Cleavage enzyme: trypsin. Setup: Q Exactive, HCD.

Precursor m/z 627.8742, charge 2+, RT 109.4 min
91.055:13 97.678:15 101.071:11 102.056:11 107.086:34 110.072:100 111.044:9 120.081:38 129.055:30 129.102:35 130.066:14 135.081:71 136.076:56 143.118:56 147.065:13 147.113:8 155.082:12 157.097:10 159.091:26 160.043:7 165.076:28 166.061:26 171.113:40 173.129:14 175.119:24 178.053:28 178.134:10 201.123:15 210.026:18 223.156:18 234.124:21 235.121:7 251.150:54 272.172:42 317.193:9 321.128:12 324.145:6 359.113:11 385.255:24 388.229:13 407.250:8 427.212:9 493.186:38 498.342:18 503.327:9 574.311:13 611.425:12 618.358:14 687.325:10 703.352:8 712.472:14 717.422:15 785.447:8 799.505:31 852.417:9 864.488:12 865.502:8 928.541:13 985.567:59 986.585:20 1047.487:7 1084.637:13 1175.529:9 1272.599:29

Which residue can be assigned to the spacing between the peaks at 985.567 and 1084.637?
Taking the difference yields 99.070, in agreement with valine (V), residue mass 99.068.

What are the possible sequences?
GIVGESTLIIPR (99%)

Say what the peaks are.
102.056 E immonium, 143.118 a2, 171.113 b2, 175.119 y1, 272.172 y2, 385.255 y3, 498.342 y4, 611.425 y5, 712.472 y6, 799.505 y7, 928.541 y8, 985.567 y9, 1084.637 y10

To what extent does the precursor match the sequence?
m/z calculated: 627.8744. Resulting error: -0.4 ppm.

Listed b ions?
b2.